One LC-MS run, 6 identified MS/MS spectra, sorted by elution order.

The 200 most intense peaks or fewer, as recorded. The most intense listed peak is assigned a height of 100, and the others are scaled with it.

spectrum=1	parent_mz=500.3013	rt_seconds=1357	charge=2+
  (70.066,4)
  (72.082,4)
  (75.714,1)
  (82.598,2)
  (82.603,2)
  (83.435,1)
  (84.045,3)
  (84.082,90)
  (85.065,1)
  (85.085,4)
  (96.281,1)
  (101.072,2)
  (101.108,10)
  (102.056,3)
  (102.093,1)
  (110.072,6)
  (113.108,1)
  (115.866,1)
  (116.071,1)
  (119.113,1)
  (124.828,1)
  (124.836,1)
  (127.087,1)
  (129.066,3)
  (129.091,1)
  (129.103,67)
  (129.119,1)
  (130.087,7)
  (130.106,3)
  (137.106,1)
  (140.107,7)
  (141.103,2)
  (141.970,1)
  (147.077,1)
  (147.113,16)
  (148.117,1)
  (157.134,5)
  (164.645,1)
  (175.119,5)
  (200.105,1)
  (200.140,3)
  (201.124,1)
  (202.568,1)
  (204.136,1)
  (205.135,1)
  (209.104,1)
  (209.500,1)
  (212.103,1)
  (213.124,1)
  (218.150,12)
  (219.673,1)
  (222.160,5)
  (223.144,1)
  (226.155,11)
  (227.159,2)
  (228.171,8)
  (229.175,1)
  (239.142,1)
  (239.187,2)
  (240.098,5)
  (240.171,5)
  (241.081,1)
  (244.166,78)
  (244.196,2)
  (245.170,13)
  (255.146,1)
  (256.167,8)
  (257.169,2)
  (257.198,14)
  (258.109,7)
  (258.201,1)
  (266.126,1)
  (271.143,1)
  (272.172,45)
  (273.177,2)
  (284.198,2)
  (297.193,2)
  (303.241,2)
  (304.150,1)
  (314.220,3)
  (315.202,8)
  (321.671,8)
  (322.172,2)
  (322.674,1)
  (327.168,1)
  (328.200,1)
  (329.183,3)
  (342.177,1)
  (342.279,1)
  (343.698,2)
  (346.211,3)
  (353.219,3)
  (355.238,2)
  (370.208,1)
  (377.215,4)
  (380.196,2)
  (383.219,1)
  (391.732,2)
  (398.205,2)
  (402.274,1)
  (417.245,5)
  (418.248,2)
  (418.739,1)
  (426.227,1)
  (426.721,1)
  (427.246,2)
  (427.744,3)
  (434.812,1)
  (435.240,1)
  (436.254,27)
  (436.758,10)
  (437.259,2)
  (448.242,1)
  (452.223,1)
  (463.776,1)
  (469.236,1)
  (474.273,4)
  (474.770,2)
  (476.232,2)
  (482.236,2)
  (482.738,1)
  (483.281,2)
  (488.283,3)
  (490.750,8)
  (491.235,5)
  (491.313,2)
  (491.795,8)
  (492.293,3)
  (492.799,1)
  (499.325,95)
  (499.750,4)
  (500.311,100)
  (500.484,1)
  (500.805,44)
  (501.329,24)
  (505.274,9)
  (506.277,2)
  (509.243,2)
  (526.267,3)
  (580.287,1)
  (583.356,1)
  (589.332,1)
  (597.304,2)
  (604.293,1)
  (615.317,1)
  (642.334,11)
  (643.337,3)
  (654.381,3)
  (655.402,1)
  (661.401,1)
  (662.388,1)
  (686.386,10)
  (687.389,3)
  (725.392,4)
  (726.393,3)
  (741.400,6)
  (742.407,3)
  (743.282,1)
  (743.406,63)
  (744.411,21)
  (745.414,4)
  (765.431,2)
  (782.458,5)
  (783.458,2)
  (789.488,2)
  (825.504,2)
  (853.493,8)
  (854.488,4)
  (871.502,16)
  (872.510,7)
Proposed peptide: KKGPTAAQAK - near certain, 99%
Precursor mass error: +0.8 ppm
What each peak is:
| m/z | ion |
|---|---|
| 70.066 | imm(P) |
| 84.045 | imm(Q-NH3) |
| 84.082 | imm(K-NH3) |
| 85.085 | imm(K-NH3) 13C |
| 101.072 | imm(Q) |
| 101.108 | a(1) |
| 129.103 | y(1)-H2O |
| 130.087 | y(1)-NH3 |
| 130.106 | y(1)-H2O 13C |
| 147.113 | y(1) |
| 148.117 | y(1) 13C |
| 200.140 | y(2)-H2O |
| 201.124 | y(2)-NH3 |
| 218.150 | y(2) |
| 239.187 | b(2)-H2O |
| 240.171 | b(2)-NH3 |
| 257.198 | b(2) |
| 258.201 | b(2) 13C |
| 297.193 | b(3)-NH3 |
| 314.220 | b(3) |
| 327.168 | int GPTA |
| 328.200 | y(3)-H2O |
| 329.183 | y(3)-NH3 |
| 342.177 | int AAQA |
| 343.698 | y(7)^2 |
| 346.211 | y(3) |
| 383.219 | b(8)-NH3^2 |
| 391.732 | b(8)^2 |
| 417.245 | y(4) |
| 418.248 | y(4) 13C |
| 418.739 | b(9)-NH3^2 |
| 427.246 | b(9)^2 |
| 427.744 | y(9)-NH3^2 |
| 436.254 | y(9)^2 |
| 436.758 | y(9)^2 13C |
| 437.259 | y(9)^2 13C2 |
| 488.283 | y(5) |
| 491.795 | precursor-NH3^2 |
| 492.293 | precursor-NH3^2 13C |
| 583.356 | b(6) |
| 589.332 | y(6) |
| 686.386 | y(7) |
| 687.389 | y(7) 13C |
| 725.392 | y(8)-H2O |
| 726.393 | y(8)-H2O 13C |
| 743.406 | y(8) |
| 744.411 | y(8) 13C |
| 745.414 | y(8) 13C2 |
| 765.431 | b(8)-NH3 |
| 782.458 | b(8) |
| 783.458 | b(8) 13C |
| 853.493 | b(9) |
| 871.502 | y(9) |
| 872.510 | y(9) 13C |

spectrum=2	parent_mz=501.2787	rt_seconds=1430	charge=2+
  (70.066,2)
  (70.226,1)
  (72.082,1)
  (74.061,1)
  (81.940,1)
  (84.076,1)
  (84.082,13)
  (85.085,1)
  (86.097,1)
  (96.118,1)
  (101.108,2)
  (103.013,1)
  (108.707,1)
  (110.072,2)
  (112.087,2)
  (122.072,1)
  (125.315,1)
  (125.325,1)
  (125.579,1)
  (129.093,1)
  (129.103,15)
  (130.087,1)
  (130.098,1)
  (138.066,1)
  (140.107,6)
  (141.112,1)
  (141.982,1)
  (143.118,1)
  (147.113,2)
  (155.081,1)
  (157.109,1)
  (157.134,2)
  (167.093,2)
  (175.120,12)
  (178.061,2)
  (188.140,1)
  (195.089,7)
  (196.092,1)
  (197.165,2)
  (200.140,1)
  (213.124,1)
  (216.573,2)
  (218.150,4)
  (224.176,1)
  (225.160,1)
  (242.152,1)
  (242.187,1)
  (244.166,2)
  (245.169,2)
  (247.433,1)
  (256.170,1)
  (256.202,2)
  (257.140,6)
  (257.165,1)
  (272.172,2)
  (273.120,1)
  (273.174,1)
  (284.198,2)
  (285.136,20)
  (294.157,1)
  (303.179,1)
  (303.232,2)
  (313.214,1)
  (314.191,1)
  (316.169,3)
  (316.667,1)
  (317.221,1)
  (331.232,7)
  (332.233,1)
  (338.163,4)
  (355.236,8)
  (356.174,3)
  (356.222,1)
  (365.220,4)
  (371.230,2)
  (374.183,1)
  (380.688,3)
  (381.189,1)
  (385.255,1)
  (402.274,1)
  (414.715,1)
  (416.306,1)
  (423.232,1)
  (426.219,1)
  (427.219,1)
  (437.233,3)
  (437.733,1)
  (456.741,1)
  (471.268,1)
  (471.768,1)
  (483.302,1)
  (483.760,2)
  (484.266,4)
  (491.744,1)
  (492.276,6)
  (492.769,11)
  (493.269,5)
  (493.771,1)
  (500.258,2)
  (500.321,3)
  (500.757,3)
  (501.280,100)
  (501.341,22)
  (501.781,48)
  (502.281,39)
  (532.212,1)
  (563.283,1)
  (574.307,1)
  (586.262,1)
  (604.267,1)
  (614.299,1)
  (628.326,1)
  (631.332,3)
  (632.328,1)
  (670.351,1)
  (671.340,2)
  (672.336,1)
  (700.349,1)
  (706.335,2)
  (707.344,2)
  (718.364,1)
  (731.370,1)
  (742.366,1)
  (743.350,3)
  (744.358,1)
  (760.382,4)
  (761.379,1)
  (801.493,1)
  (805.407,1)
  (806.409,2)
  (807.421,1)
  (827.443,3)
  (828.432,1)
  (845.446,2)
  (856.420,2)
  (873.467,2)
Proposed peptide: KLEGGGERR - near certain, 99%
Precursor mass error: +1.5 ppm
What each peak is:
| m/z | ion |
|---|---|
| 84.082 | imm(K-NH3) |
| 85.085 | imm(K-NH3) 13C |
| 86.097 | imm(L/I) |
| 101.108 | a(1) |
| 112.087 | imm(R-NH3) |
| 157.109 | y(1)-H2O |
| 175.120 | y(1) |
| 224.176 | b(2)-H2O |
| 225.160 | b(2)-NH3 |
| 242.187 | b(2) |
| 313.214 | y(2)-H2O |
| 314.191 | y(2)-NH3 |
| 316.169 | y(6)^2 |
| 316.667 | y(6)^2 13C |
| 371.230 | b(3) |
| 380.688 | y(7)^2 |
| 381.189 | y(7)^2 13C |
| 437.233 | y(8)^2 |
| 437.733 | y(8)^2 13C |
| 492.276 | precursor-H2O^2 |
| 492.769 | precursor-NH3^2 |
| 493.269 | precursor-NH3^2 13C |
| 493.771 | precursor-NH3^2 13C2 |
| 501.280 | precursor^2 |
| 501.781 | precursor^2 13C |
| 502.281 | precursor^2 13C2 |
| 574.307 | y(5) |
| 614.299 | y(6)-NH3 |
| 631.332 | y(6) |
| 671.340 | b(7) |
| 742.366 | y(7)-H2O |
| 743.350 | y(7)-NH3 |
| 744.358 | y(7)-NH3 13C |
| 760.382 | y(7) |
| 761.379 | y(7) 13C |
| 827.443 | b(8) |
| 856.420 | y(8)-NH3 |
| 873.467 | y(8) |

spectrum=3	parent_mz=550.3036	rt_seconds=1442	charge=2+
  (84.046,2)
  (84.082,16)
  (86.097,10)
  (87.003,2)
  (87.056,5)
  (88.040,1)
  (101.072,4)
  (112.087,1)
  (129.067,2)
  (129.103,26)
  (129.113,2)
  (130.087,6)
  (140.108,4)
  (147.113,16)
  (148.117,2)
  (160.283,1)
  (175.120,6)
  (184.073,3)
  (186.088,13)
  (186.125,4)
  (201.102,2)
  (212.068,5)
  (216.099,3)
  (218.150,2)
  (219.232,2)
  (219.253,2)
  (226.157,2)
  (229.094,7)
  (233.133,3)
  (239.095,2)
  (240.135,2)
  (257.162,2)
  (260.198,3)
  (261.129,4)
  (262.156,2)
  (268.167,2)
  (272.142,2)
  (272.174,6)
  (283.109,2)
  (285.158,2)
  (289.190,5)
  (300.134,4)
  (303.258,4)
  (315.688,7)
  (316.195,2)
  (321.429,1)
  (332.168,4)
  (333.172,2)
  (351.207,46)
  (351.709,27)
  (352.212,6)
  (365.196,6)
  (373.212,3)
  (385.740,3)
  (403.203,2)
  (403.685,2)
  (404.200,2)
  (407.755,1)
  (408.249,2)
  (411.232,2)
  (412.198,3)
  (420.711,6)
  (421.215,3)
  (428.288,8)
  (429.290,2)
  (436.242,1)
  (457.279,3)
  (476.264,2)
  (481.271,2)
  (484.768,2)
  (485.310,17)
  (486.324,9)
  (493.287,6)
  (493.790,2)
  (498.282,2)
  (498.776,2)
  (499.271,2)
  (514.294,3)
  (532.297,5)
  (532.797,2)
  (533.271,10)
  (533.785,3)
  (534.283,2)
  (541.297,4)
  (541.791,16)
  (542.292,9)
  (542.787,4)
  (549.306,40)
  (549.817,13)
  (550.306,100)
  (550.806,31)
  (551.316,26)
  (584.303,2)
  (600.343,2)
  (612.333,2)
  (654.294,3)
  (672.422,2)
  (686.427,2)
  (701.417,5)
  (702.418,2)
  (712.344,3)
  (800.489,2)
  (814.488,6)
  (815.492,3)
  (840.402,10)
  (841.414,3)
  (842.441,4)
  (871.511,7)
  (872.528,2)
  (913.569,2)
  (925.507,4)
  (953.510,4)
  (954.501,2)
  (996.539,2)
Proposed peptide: NNAQRQQIK - near certain, 99%
Precursor mass error: +2.9 ppm
What each peak is:
| m/z | ion |
|---|---|
| 84.046 | imm(Q-NH3) |
| 84.082 | imm(K-NH3) |
| 86.097 | imm(L/I) |
| 87.056 | a(1) |
| 101.072 | imm(Q) |
| 112.087 | imm(R-NH3) |
| 129.103 | y(1)-H2O |
| 130.087 | y(1)-NH3 |
| 147.113 | y(1) |
| 148.117 | y(1) 13C |
| 201.102 | a(2) |
| 212.068 | b(2)-NH3 |
| 229.094 | b(2) |
| 260.198 | y(2) |
| 272.142 | a(3) |
| 283.109 | b(3)-NH3 |
| 300.134 | b(3) |
| 412.198 | b(7)-NH3^2 |
| 420.711 | b(7)^2 |
| 421.215 | b(7)^2 13C |
| 484.768 | y(8)-NH3^2 |
| 493.287 | y(8)^2 |
| 493.790 | y(8)^2 13C |
| 541.297 | precursor-H2O^2 |
| 541.791 | precursor-NH3^2 |
| 542.292 | precursor-NH3^2 13C |
| 550.306 | precursor^2 |
| 550.806 | precursor^2 13C |
| 584.303 | b(5) |
| 672.422 | y(5) |
| 712.344 | b(6) |
| 800.489 | y(6) |
| 840.402 | b(7) |
| 871.511 | y(7) |
| 925.507 | a(8) |
| 953.510 | b(8) |
Probably mixed in: ANVGAGKKPKE, 2+, precursor 549.82. Ions: b(2) 186.088, b(3) 285.158, y(3) 373.212, y(6) 686.427, y(8) 814.488

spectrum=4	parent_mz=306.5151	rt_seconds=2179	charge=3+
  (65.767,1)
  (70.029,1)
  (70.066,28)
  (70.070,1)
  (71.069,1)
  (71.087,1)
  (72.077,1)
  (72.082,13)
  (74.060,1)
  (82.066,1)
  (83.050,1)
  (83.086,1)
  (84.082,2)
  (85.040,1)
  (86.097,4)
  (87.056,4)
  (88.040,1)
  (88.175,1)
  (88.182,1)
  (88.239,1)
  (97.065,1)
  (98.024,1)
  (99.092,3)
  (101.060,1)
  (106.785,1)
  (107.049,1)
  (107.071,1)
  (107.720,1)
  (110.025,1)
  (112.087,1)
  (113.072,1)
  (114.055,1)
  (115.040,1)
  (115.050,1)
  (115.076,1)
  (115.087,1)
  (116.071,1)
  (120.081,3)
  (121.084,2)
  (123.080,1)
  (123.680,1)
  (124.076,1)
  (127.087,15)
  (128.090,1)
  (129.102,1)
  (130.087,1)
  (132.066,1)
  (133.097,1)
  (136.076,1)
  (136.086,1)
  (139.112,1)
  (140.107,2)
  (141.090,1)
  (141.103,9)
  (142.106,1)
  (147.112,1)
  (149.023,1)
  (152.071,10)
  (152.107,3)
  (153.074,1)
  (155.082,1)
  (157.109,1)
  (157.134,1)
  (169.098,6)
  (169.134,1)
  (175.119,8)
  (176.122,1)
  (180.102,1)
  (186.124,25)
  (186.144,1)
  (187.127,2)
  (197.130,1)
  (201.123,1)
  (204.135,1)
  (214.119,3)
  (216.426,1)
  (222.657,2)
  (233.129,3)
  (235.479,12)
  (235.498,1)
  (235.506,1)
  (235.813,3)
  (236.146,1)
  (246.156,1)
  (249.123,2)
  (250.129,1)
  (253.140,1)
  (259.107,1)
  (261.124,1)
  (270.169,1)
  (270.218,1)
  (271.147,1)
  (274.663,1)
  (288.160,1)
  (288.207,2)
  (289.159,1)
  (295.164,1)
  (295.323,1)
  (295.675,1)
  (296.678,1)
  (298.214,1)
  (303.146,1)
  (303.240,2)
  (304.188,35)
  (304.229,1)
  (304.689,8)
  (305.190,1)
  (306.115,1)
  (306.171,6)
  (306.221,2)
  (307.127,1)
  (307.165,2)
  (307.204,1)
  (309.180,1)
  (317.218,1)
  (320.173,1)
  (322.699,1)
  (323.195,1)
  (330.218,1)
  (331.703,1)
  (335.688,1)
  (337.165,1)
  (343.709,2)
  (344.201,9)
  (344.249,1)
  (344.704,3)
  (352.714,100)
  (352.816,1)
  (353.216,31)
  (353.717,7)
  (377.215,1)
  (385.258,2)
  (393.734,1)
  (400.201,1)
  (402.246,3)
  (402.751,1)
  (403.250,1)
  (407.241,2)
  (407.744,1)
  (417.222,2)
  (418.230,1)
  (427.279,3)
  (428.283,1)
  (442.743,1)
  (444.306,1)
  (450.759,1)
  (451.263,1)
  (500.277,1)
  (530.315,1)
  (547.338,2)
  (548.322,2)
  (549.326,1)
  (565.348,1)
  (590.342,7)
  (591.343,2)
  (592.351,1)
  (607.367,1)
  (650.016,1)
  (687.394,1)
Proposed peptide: NVPYRIR - near certain, 99%
Precursor mass error: -0.9 ppm
What each peak is:
| m/z | ion |
|---|---|
| 70.066 | imm(P) |
| 71.069 | imm(P) 13C |
| 72.082 | imm(V) |
| 86.097 | imm(L/I) |
| 87.056 | a(1) |
| 112.087 | imm(R-NH3) |
| 136.076 | imm(Y) |
| 157.109 | y(1)-H2O |
| 169.134 | int VP-CO |
| 175.119 | y(1) |
| 176.122 | y(1) 13C |
| 186.124 | a(2) |
| 187.127 | a(2) 13C |
| 197.130 | int VP |
| 214.119 | b(2) |
| 222.657 | y(3)^2 |
| 233.129 | int PY-CO |
| 235.479 | y(5)^3 |
| 235.813 | y(5)^3 13C |
| 236.146 | y(5)^3 13C2 |
| 261.124 | int PY |
| 288.207 | y(2) |
| 295.675 | y(4)-NH3^2 |
| 304.188 | y(4)^2 |
| 304.689 | y(4)^2 13C |
| 305.190 | y(4)^2 13C2 |
| 320.173 | int YR |
| 344.201 | y(5)-NH3^2 |
| 344.704 | y(5)-NH3^2 13C |
| 352.714 | y(5)^2 |
| 353.216 | y(5)^2 13C |
| 353.717 | y(5)^2 13C2 |
| 393.734 | y(6)-NH3^2 |
| 402.246 | y(6)^2 |
| 402.751 | y(6)^2 13C |
| 403.250 | y(6)^2 13C2 |
| 427.279 | y(3)-NH3 |
| 428.283 | y(3)-NH3 13C |
| 444.306 | y(3) |
| 590.342 | y(4)-NH3 |
| 591.343 | y(4)-NH3 13C |
| 592.351 | y(4)-NH3 13C2 |
| 607.367 | y(4) |
| 687.394 | y(5)-NH3 |

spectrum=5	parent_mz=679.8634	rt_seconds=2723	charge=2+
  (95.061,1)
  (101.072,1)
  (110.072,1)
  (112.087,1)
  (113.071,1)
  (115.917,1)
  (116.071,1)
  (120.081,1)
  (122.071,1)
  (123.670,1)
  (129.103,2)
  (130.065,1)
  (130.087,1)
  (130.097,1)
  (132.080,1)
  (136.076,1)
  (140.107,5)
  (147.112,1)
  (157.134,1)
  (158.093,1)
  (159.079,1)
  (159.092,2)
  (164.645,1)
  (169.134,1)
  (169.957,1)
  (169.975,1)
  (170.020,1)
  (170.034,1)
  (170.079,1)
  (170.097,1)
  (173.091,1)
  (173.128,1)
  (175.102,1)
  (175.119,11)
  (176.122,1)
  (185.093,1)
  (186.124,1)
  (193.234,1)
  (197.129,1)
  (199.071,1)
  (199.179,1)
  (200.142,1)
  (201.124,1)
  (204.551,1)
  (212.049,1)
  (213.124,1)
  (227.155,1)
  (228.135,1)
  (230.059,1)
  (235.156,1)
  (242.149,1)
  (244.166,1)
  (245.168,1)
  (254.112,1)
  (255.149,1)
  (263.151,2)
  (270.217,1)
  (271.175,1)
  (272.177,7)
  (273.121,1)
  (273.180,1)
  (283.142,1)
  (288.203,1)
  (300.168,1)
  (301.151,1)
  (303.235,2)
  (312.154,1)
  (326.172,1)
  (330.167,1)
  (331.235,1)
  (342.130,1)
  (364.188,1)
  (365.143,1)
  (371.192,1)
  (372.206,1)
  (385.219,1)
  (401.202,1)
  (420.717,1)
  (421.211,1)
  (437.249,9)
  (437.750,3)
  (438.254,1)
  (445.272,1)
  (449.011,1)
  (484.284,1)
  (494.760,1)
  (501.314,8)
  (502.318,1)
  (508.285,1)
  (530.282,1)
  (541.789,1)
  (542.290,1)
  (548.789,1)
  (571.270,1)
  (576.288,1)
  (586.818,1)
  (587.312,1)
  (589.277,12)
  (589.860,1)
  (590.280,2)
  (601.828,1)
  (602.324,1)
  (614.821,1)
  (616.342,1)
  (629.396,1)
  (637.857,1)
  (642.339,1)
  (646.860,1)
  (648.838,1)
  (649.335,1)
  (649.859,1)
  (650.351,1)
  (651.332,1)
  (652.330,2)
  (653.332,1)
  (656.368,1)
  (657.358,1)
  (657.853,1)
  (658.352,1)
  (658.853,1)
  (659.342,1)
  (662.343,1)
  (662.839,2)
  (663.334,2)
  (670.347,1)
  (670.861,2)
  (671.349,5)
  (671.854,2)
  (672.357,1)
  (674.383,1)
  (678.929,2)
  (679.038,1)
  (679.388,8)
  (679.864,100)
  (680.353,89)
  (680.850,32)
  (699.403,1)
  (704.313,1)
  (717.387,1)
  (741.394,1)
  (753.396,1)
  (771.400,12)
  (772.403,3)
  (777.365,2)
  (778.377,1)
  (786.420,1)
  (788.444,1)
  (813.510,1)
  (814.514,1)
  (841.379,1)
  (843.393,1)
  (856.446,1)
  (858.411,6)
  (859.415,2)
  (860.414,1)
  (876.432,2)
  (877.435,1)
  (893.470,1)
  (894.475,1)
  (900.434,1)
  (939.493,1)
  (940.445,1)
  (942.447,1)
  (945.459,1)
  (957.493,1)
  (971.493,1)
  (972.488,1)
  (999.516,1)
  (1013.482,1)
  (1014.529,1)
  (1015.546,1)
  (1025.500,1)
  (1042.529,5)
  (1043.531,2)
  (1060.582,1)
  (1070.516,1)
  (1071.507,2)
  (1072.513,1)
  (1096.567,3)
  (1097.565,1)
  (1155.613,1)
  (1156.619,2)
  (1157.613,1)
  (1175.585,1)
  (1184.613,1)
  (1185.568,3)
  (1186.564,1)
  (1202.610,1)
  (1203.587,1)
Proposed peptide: WIADRTDVNIR - near certain, 99%
Precursor mass error: +1.5 ppm
What each peak is:
| m/z | ion |
|---|---|
| 112.087 | imm(R-NH3) |
| 158.093 | y(1)-NH3 |
| 159.092 | imm(W) |
| 175.119 | y(1) |
| 176.122 | y(1) 13C |
| 228.135 | int NI |
| 271.175 | y(2)-NH3 |
| 272.177 | a(2) |
| 273.180 | a(2) 13C |
| 288.203 | y(2) |
| 300.168 | b(2) |
| 385.219 | y(3)-NH3 |
| 437.249 | y(7)^2 |
| 437.750 | y(7)^2 13C |
| 438.254 | y(7)^2 13C2 |
| 484.284 | y(4)-NH3 |
| 494.760 | y(8)^2 |
| 501.314 | y(4) |
| 502.318 | y(4) 13C |
| 530.282 | y(9)^2 |
| 586.818 | y(10)^2 |
| 616.342 | y(5) |
| 642.339 | b(5) |
| 670.861 | precursor-H2O^2 |
| 671.349 | precursor-NH3^2 |
| 671.854 | precursor-NH3^2 13C |
| 672.357 | precursor-NH3^2 13C2 |
| 679.864 | precursor^2 |
| 717.387 | y(6) |
| 841.379 | b(7)-NH3 |
| 858.411 | b(7) |
| 859.415 | b(7) 13C |
| 860.414 | b(7) 13C2 |
| 940.445 | b(8)-NH3 |
| 957.493 | b(8) |
| 971.493 | y(8)-NH3 |
| 972.488 | y(8)-NH3 13C |
| 1042.529 | y(9)-NH3 |
| 1043.531 | a(9) |
| 1071.507 | b(9) |
| 1072.513 | b(9) 13C |
| 1155.613 | y(10)-NH3 |
| 1184.613 | b(10) |

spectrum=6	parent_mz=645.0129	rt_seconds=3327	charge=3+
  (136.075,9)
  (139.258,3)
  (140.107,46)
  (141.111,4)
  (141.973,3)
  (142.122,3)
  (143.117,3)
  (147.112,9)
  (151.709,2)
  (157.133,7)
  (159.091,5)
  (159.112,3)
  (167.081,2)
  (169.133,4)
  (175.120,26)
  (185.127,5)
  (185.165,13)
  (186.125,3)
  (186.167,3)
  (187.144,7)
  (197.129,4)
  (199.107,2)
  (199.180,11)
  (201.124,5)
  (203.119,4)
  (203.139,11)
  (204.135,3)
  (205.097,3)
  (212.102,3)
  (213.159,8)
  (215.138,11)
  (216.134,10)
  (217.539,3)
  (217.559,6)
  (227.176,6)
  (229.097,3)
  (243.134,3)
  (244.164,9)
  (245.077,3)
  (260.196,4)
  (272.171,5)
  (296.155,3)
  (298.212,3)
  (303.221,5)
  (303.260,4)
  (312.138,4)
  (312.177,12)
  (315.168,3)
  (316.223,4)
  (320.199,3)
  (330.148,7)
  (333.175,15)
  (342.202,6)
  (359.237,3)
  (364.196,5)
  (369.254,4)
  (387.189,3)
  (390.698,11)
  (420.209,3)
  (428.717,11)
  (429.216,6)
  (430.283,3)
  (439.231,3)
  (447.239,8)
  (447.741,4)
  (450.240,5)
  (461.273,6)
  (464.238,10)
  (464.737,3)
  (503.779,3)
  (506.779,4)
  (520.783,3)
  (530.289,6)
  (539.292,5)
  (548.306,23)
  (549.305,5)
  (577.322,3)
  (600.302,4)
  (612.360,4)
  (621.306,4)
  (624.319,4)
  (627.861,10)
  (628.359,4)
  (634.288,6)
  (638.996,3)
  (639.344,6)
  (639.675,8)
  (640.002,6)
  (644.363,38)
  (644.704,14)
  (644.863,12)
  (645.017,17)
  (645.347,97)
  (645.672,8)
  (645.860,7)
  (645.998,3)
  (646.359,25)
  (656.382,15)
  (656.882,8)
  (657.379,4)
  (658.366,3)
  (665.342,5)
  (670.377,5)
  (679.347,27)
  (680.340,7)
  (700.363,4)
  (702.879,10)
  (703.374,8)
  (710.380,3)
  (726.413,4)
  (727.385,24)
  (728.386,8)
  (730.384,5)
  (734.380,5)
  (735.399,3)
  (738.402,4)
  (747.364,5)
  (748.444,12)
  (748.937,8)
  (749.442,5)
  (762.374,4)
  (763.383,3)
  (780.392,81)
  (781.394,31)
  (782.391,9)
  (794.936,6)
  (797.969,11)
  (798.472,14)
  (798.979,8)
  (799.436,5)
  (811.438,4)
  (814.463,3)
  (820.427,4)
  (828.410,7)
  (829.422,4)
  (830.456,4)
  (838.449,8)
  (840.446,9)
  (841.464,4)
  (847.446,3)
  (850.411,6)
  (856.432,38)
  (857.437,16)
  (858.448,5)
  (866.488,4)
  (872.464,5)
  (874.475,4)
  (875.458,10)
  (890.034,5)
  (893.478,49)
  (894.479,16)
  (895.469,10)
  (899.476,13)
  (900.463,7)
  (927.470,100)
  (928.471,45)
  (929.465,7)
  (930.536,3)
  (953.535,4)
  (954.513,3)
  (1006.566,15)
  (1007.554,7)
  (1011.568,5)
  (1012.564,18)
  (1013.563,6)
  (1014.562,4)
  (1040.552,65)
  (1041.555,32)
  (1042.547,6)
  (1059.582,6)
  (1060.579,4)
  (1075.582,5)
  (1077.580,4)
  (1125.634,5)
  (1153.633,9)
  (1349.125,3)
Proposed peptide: VIRGWDEALLTMSKGEK - near certain, 99%
Precursor mass error: +1.5 ppm
What each peak is:
| m/z | ion |
|---|---|
| 147.112 | y(1) |
| 157.133 | int AL-CO |
| 159.091 | imm(W) |
| 185.127 | int AL |
| 185.165 | a(2) |
| 186.125 | int KG |
| 186.167 | a(2) 13C |
| 187.144 | int LT-CO |
| 197.129 | int LT-H2O |
| 199.180 | int LL-CO |
| 213.159 | b(2) |
| 215.138 | int LT |
| 216.134 | int SK |
| 227.176 | int LL |
| 245.077 | int DE |
| 298.212 | int ALL |
| 315.168 | y(3)-H2O |
| 333.175 | y(3) |
| 364.196 | b(6)^2 |
| 369.254 | b(3) |
| 390.698 | y(7)^2 |
| 420.209 | b(7)-NH3^2 |
| 428.717 | b(7)^2 |
| 429.216 | b(7)^2 13C |
| 447.239 | y(8)^2 |
| 447.741 | y(8)^2 13C |
| 461.273 | y(4) |
| 464.238 | b(8)^2 |
| 464.737 | b(8)^2 13C |
| 503.779 | y(9)^2 |
| 520.783 | b(9)^2 |
| 530.289 | y(5)-H2O |
| 539.292 | y(10)^2 |
| 548.306 | y(5) |
| 549.305 | y(5) 13C |
| 577.322 | b(10)^2 |
| 612.360 | b(5) |
| 638.996 | precursor-H2O^3 |
| 639.344 | precursor-NH3^3 |
| 639.675 | precursor-NH3^3 13C |
| 679.347 | y(6) |
| 727.385 | b(6) |
| 728.386 | b(6) 13C |
| 762.374 | y(7)-H2O |
| 763.383 | y(7)-H2O 13C |
| 780.392 | y(7) |
| 781.394 | y(7) 13C |
| 782.391 | y(7) 13C2 |
| 820.427 | b(15)-H2O^2 |
| 856.432 | b(7) |
| 857.437 | b(7) 13C |
| 875.458 | y(8)-H2O |
| 893.478 | y(8) |
| 894.479 | y(8) 13C |
| 899.476 | a(8) |
| 927.470 | b(8) |
| 928.471 | b(8) 13C |
| 1006.566 | y(9) |
| 1040.552 | b(9) |
| 1041.555 | b(9) 13C |
| 1059.582 | y(10)-H2O |
| 1060.579 | y(10)-H2O 13C |
| 1077.580 | y(10) |
| 1125.634 | a(10) |
| 1153.633 | b(10) |

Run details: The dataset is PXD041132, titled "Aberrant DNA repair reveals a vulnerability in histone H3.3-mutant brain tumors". Source organism: Homo sapiens. The sample: strain: U2OS; material: cells (histone gel bands from total extract). The protease here was trypsin. Peptides were fragmented with HCD and the spectra were recorded on Q Exactive HF.